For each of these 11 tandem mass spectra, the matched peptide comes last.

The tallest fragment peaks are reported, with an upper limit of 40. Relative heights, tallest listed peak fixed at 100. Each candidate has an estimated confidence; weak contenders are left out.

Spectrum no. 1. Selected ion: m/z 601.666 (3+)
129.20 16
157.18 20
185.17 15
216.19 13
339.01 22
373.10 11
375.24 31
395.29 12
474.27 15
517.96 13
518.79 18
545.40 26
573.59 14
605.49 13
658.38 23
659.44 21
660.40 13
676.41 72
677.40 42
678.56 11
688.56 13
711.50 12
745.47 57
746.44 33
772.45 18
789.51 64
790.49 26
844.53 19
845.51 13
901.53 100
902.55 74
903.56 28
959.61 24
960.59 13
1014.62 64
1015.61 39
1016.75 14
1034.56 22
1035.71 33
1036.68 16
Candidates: {"SKFGANAILGVSLAVC[+125.0477]K": 0.90}
Annotation:
- 375.24: y2
- 474.27: y3
- 545.40: y4
- 658.38: y5
- 745.47: y6
- 844.53: y7
- 901.53: y8
- 1014.62: y9
- 216.19: b2
- 605.49: b6
- 676.41: b7
- 339.01: b7^2
- 789.51: b8
- 395.29: b8^2
- 959.61: b10
- 573.59: b12^2
- 129.20: y1-H2O
- 772.45: b8-NH3
- 677.40: b7+i
- 746.44: y6+i
- 790.49: b8+i
- 845.51: y7+i
- 960.59: b10+i
- 1015.61: y9+i

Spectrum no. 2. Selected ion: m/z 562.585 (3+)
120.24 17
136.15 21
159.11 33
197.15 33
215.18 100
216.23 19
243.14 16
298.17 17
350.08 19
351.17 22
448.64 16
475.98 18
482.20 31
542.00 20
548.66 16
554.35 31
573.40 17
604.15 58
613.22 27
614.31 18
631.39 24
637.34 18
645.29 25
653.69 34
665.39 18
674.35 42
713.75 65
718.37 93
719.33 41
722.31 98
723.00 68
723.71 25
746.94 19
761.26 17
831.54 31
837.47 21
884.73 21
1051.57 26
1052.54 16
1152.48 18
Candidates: {"ELPGHTGYLSC[+125.0477]C[+125.0477]R": 0.90}
Annotation:
- 631.39: y3
- 718.37: y4
- 831.54: y5
- 1051.57: y7
- 1152.48: y8
- 645.29: y9^2
- 722.31: y11^2
- 482.20: y11^3
- 243.14: b2
- 613.22: y3-H2O
- 837.47: b8-H2O
- 475.98: b9-H2O^2
- 215.18: a2
- 136.15: Imm-Y
- 719.33: y4+i
- 1052.54: y7+i

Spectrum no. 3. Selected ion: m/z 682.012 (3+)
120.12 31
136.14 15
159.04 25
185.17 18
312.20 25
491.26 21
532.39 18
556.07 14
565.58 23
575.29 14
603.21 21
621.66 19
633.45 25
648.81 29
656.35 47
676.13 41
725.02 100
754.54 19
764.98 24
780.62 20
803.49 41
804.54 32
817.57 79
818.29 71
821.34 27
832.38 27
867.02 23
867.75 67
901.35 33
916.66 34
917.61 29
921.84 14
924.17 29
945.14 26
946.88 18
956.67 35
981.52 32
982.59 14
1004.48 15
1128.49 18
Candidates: {"RPPSAFFLFC[+125.0477]SEHRPK": 0.90}
Annotation:
- 981.52: y7
- 1128.49: y8
- 621.66: y9^2
- 656.35: b6
- 803.49: b7
- 916.66: b8
- 532.39: b9^2
- 754.54: b12^2
- 901.35: b14^2
- 633.45: b15^3
- 491.26: b5-H2O or y7^2
- 676.13: parent-H2O^3
- 120.12: Imm-F
- 982.59: y7+i

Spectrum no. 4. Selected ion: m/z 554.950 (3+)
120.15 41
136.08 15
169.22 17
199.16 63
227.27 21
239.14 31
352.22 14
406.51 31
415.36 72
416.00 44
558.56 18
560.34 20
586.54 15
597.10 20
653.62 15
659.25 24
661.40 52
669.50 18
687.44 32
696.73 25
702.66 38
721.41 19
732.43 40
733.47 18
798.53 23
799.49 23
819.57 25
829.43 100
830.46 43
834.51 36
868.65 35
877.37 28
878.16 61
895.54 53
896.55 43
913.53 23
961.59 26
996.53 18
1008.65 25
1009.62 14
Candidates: {"MKLNISFPATGC[+125.0477]QK": 0.90}
Annotation:
- 560.34: y4
- 661.40: y5
- 732.43: y6
- 829.43: y7
- 415.36: y7^2
- 702.66: y12^2
- 687.44: b6
- 834.51: b7
- 669.50: b6-H2O
- 913.53: b8-H2O
- 120.15: Imm-F
- 733.47: y6+i
- 830.46: y7+i

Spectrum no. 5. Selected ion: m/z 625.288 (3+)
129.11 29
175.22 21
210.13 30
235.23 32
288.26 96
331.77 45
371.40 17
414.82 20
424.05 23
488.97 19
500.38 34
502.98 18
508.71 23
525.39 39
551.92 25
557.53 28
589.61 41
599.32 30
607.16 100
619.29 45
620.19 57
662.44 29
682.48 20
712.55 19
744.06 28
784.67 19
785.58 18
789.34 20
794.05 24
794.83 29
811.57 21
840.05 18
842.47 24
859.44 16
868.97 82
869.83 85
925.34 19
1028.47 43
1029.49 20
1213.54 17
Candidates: {"HPSKPDPSGEC[+125.0477]NPDLR": 0.90}
Annotation:
- 175.22: y1
- 288.26: y2
- 500.38: y4
- 842.47: y6
- 1028.47: y8
- 607.16: y10^2
- 868.97: y15^2
- 235.23: b2
- 662.44: b6
- 331.77: b6^2
- 424.05: b8^2
- 794.05: b14^2
- 811.57: y14-H2O^2
- 414.82: b8-H2O^2
- 619.29: parent-H2O^3
- 1029.49: y8+i

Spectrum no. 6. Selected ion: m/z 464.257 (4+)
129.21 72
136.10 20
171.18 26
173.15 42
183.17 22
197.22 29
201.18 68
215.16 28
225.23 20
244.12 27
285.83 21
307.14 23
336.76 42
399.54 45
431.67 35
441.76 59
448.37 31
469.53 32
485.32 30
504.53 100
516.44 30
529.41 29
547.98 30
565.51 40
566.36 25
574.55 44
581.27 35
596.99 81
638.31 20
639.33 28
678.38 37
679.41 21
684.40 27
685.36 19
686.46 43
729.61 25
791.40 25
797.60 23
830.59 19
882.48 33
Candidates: {"ELTSTC[+125.0477]SPIISKPKPK": 0.90}
Annotation:
- 244.12: y2
- 469.53: y4
- 797.60: y7
- 399.54: y7^2
- 336.76: y9^3
- 547.98: y10^2
- 441.76: y11^3
- 529.41: b9^2
- 129.21: y1-H2O
- 225.23: b2-H2O
- 215.16: a2
- 504.53: y9^2 or y13^3
- 684.40: y6 or b12-H2O^2

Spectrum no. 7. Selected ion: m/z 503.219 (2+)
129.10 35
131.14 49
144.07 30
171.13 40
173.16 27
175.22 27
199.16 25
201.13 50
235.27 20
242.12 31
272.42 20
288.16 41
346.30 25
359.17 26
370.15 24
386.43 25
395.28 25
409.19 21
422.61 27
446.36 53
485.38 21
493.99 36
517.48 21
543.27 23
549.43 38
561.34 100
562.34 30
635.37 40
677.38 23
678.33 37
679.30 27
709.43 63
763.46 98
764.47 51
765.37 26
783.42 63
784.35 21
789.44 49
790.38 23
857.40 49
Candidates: {"ESC[+125.0477]DSALR": 0.90}
Annotation:
- 175.22: y1
- 288.16: y2
- 359.17: y3
- 446.36: y4
- 561.34: y5
- 789.44: y6
- 395.28: y6^2
- 272.42: y5-H2O^2
- 386.43: y6-H2O^2
- 199.16: b2-H2O
- 493.99: parent-H2O^2
- 562.34: y5+i
- 790.38: y6+i

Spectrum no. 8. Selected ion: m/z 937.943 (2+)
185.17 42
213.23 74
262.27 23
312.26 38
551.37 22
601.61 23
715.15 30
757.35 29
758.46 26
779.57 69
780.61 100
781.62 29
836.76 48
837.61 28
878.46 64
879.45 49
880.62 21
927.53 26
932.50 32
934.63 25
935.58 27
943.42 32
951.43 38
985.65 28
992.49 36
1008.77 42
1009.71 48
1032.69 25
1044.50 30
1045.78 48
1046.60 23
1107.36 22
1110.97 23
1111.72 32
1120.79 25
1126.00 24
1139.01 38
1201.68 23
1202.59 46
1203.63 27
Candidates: {"LVVVDFSATWC[+125.0477]GPC[+125.0477]K": 0.90}
Annotation:
- 757.35: y5
- 943.42: y6
- 1044.50: y7
- 1202.59: y9
- 213.23: b2
- 312.26: b3
- 932.50: b9
- 185.17: a2
- 1203.63: y9+i

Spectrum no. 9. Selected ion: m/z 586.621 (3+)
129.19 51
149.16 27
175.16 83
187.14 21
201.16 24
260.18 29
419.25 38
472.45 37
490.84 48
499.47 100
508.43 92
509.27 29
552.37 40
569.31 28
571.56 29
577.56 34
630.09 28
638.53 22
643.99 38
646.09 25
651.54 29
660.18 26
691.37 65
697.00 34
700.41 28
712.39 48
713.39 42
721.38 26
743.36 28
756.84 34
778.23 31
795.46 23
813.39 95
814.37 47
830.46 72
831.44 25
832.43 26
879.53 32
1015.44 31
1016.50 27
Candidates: {"RGPQLVC[+125.0477]TGSDDGTVK": 0.90}
Annotation:
- 260.18: y5^2
- 721.38: y7
- 778.23: y8
- 660.18: y12^2
- 552.37: b5
- 651.54: b6
- 490.84: b8^2
- 756.84: b14^2
- 129.19: a1 or y1-H2O
- 879.53: b7 or y9

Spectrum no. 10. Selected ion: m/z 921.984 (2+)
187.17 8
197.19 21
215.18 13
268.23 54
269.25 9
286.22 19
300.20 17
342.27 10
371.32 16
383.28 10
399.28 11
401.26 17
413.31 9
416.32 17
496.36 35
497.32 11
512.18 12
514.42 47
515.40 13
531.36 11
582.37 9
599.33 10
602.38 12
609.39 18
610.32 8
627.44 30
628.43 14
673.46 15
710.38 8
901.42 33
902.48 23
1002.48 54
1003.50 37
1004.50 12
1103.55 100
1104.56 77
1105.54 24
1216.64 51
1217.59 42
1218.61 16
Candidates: {"LTAIDILTTC[+125.0477]AADIQR": 0.90}
Annotation:
- 416.32: y3
- 531.36: y4
- 602.38: y5
- 673.46: y6
- 901.42: y7
- 1002.48: y8
- 1103.55: y9
- 1216.64: y10
- 215.18: b2
- 286.22: b3
- 399.28: b4
- 514.42: b5
- 627.44: b6
- 197.19: b2-H2O
- 268.23: b3-H2O
- 496.36: b5-H2O
- 609.39: b6-H2O
- 187.17: a2
- 371.32: a4
- 599.33: a6
- 497.32: b5-H2O+i
- 515.40: b5+i
- 610.32: b6-H2O+i
- 628.43: b6+i
- 902.48: y7+i
- 1003.50: y8+i
- 1104.56: y9+i
- 1217.59: y10+i

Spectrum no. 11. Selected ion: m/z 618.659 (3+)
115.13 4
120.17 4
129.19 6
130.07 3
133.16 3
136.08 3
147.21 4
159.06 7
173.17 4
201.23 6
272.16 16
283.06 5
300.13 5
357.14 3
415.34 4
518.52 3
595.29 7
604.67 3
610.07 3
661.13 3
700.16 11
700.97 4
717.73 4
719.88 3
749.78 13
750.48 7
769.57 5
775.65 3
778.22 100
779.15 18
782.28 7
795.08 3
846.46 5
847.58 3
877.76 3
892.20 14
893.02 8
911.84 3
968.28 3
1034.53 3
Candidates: {"AC[+125.0477]GVSRPVIAC[+125.0477]SVTIK": 0.90}
Annotation:
- 147.21: y1
- 846.46: y7
- 700.16: y12^2
- 749.78: y13^2
- 778.22: y14^2
- 892.20: y15^2
- 300.13: b2
- 357.14: b3
- 129.19: y1-H2O
- 272.16: a2
- 847.58: y7+i

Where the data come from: This one is from Homo sapiens. The study asks how newly ubiquitinated alpha-synuclein is trafficked and degraded, using a fluorescence complementation assay in living cells. Alpha-synuclein immunoprecipitates from HEK293 cells co-expressing alpha-synuclein with wild-type or conjugation-deficient (deltaGG) ubiquitin were analysed by label-free LC-MS/MS to find interacting proteins and ubiquitin chain types. Proteolysis: trypsin. Fragment m/z values are accurate only to about 0.5.